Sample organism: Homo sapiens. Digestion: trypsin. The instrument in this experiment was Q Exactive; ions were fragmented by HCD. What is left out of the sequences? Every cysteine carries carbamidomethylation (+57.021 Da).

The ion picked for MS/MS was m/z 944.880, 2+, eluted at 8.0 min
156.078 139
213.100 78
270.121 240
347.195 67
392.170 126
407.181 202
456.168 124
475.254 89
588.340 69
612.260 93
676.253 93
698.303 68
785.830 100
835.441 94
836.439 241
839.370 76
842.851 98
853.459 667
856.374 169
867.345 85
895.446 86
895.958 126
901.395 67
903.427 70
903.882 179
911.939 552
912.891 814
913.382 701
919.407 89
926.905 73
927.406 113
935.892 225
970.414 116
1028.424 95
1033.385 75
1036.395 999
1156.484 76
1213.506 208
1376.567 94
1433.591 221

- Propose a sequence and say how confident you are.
  GM(+15.99)GGHGYGGAGDASSGFHGGH 0.99

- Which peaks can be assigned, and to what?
  y_3+ = 270.121; y_16+ = 1433.591; y_14+ = 1213.506; y_4+ = 407.181; y_9+ = 856.374; y_1+ = 156.078; b_5-CH4SO+ = 392.170; b_5+ = 456.168; y_17++ = 785.830; y_19++ = 842.851; y_11+ = 1028.424; y_15+ = 1376.567; b_7-CH4SO+ = 612.260; b_7+ = 676.253; b_20++ = 867.345; y_2+ = 213.100; y_13+ = 1156.484; b_12+ = 1033.385; y_7+ = 698.303

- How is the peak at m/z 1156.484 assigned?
  What appears at m/z 1156.484 is y_13+, namely the last 13 residues (GAGDASSGFHGGH), charge 1+.

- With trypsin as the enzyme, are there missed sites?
  The peptide contains none.

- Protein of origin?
  Heterogeneous nuclear ribonucleoprotein H3 (HNRNPH3, P31942), residues 175 to 195.

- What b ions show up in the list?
  b5, b7, b12 and b20.